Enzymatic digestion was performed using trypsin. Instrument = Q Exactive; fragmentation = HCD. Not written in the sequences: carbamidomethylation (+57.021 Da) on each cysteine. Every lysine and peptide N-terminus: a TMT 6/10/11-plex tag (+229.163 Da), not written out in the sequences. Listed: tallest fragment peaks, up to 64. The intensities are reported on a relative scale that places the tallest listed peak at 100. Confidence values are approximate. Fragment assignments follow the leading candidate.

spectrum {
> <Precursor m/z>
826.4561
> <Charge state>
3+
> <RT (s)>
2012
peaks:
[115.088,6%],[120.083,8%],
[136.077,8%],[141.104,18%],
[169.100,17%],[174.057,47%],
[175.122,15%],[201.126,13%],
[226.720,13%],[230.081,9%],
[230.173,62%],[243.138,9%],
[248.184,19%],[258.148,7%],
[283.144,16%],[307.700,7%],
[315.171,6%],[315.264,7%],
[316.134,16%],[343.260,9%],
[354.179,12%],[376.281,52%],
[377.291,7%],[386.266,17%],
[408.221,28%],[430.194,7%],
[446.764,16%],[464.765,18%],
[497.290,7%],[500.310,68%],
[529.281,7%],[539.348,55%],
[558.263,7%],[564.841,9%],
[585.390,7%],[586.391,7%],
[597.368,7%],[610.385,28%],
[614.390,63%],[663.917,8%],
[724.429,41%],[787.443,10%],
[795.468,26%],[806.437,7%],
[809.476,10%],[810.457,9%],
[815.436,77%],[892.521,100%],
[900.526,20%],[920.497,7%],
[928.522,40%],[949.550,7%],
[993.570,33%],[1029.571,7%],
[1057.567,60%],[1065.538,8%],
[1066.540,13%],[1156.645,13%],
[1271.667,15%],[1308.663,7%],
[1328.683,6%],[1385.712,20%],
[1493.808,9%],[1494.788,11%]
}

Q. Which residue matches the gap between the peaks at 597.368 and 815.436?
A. The two peaks differ by 218.068; this matches tryptophan (W) with dioxidation, residue mass 218.069.

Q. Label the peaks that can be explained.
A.
y(1) +K 376.281
y(2) +Y 539.348
y(3) +A 610.385
y(4) +N 724.429
y(5) +A 795.468
y(6) +P 892.521
y(6)++ 446.764
y(7) +T 993.570
y(7)++ 497.290
b(2) +GV 386.266
b(3) +N 500.310
b(4) +P 597.368
b(5) +W[+31.9898] 815.436
b(6) +I 928.522
b(7) +E 1057.567
b(8) +V 1156.645
b(9) +D 1271.667
b(10) +G 1328.683
b(11) +G 1385.712
a(5) 787.443
a(6) 900.526
a(7) 1029.571
int. PA-CO 141.104
int. PA 169.100
int. VT 201.126
int. DGG 230.081
int. IE 243.138
int. GVT 258.148
int. PAN 283.144
int. GGVT 315.171
int. PW[+31.9898] 316.134
int. PANA 354.179
int. PW[+31.9898]IE 558.263
imm(Y) 136.077
tag ion 230.173
y(1) M+1 377.291

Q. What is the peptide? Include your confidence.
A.
#1 GVNPW[+31.9898]IEVDGGVTPANAYK: 90%